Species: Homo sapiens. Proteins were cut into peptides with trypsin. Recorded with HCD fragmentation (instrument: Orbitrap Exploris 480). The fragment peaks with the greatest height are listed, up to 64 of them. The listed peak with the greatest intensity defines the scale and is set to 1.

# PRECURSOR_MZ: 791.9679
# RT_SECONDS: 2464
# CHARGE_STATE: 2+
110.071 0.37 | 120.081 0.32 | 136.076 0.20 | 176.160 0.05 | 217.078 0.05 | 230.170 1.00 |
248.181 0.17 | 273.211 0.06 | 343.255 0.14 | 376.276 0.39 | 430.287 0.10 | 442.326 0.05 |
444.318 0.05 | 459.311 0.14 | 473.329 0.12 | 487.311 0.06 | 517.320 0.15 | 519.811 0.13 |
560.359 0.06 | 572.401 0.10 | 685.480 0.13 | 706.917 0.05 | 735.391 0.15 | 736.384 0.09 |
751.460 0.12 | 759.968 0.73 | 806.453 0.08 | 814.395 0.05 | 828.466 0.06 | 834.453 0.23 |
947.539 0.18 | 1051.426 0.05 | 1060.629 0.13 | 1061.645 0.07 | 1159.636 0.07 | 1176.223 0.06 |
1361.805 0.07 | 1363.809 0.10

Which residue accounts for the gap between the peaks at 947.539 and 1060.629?
The step is 113.090; leucine or isoleucine (L/I) has residue mass 113.084 and matches it.

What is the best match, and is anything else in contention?
1) [TMT6plex]-LSSW[Dioxidation]VLLM[Oxidation]K[TMT6plex] | 90%

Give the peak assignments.
tag ion (230.170) | b_1 (343.255) | y_1 (376.276) | b_2 (430.287) | y_2-CH4SO (459.311) | b_3 (517.320) | y_3-CH4SO (572.401) | y_4-CH4SO (685.480) | b_4 (735.391) | parent-CH4SO 2+ (759.968) | b_5 (834.453) | b_6 (947.539) | b_7 (1060.629)

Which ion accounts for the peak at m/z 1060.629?
m/z: 1060.629 | Ion: b_7 | Description: the first 7 residues (LSSWVLL), charge 1+